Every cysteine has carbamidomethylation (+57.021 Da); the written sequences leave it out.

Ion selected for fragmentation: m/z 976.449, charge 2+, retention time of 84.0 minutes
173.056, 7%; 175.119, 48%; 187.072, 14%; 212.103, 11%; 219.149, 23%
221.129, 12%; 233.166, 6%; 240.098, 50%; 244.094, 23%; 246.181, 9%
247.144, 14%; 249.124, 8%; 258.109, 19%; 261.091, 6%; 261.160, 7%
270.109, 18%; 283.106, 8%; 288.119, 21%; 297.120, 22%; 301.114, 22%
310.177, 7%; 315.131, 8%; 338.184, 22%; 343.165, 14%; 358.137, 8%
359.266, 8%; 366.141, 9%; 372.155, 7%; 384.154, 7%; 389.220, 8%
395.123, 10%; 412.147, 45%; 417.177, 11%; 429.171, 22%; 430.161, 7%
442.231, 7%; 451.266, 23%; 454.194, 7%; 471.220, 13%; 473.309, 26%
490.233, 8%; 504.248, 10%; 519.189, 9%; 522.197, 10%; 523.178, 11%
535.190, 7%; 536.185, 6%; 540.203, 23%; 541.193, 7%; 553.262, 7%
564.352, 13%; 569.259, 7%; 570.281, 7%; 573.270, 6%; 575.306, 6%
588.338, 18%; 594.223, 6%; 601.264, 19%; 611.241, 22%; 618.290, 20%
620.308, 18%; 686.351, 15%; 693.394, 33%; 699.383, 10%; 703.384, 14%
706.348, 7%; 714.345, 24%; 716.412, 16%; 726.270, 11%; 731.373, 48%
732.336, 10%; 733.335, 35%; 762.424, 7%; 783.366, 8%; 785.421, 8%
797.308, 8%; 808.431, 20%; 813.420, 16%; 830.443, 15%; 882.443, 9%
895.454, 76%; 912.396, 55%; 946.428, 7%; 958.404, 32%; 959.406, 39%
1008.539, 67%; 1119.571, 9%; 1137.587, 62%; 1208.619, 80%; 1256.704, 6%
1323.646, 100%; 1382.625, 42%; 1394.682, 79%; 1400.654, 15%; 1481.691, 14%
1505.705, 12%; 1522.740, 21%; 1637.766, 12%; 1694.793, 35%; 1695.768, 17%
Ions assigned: y(1) +R (175.119); y(2) +Y (338.184); y(3) +L (451.266); y(4) +I (564.352); y(5) +E (693.394); y(7) +SD (895.454); y(8) +L (1008.539); y(9) +E (1137.587); y(10) +A (1208.619); y(11) +D (1323.646); y(12) +A (1394.682); y(13) +Q (1522.740); y(14) +D (1637.766); y(15) +G (1694.793); b(2) +EQ (258.109); b(3) +G (315.131); b(4) +D (430.161); y(9)-H2O (1119.571); y(13)-NH3 (1505.705); b(2)-H2O (240.098); b(3)-H2O (297.120); b(4)-H2O (412.147); b(5)-H2O (540.203); b(5)-NH3 (541.193); b(6)-H2O (611.241); b(7)-H2O (726.270); b(8)-H2O (797.308); internal GD (173.056); internal AD (187.072); internal DQ (244.094); internal QGD (301.114); internal GDQA (372.155); internal QGDQ (429.171)
Likeliest peptide: EQGDQADAELSDEILYR
ID confidence: 99%
Modified residues: none | Cleavages seen: 14 of 16 | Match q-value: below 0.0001 | Organism: Bombyx mori | Precursor neutral mass: 1950.883 Da | Stretches of unproven order: E1-Q2, S11-D12

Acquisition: The sample analysed here came from Bombyx mori. Conditions of this sample: material: whole animal; time: pupa, day 3 post-pupation; stage: pupa. For digestion, trypsin was used. For these measurements the instrument was Orbitrap Exploris 480 and fragmentation was done by HCD.